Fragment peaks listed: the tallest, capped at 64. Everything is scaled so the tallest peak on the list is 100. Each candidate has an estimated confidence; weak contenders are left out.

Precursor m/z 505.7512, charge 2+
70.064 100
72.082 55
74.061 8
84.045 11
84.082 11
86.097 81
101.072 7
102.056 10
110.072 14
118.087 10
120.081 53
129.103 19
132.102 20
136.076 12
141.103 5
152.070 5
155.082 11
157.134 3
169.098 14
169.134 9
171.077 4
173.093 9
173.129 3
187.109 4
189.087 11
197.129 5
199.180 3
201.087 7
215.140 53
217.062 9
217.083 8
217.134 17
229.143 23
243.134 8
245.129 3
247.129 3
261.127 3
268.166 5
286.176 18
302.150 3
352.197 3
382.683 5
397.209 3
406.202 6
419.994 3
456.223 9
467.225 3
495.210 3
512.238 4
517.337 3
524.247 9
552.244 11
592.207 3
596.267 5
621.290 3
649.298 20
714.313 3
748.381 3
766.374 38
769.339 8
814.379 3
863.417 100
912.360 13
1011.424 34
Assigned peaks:
- y1 +V, 118.087
- y2 +P, 215.140
- y3 +H, 352.197
- y4 +D, 467.225
- y5 +E, 596.267
- y7 +GI, 766.374
- y8 +P, 863.417
- b2 +FP, 245.129
- b3 +G, 302.150
- y2-H2O, 197.129
- a2, 217.134
- internal PG, 155.082
- internal IE, 243.134
- internal PGI, 268.166
- internal PGIE, 397.209
- internal PGIED, 512.238
- internal PGIEDH, 649.298
- P immonium, 70.064
- V immonium, 72.082
- E-H2O immonium, 84.045
- L/I immonium, 86.097
- E immonium, 102.056
- H immonium, 110.072
- F immonium, 120.081
Leading candidate: FPGIEDHPV
Est. probability: 0.99
Formula: C47H67N11O14; Precursor error: +0.9 ppm; Matched intensity: 65%; Bond coverage: 8 of 8; Residues whose order the peaks leave open: none

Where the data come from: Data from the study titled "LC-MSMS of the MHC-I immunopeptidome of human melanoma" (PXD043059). The specimen is from Homo sapiens. Experimental condition: extract: MHC class I immunoprecipitated peptides. There was no protease digestion in this experiment. Mass spectrometer: orbitrap.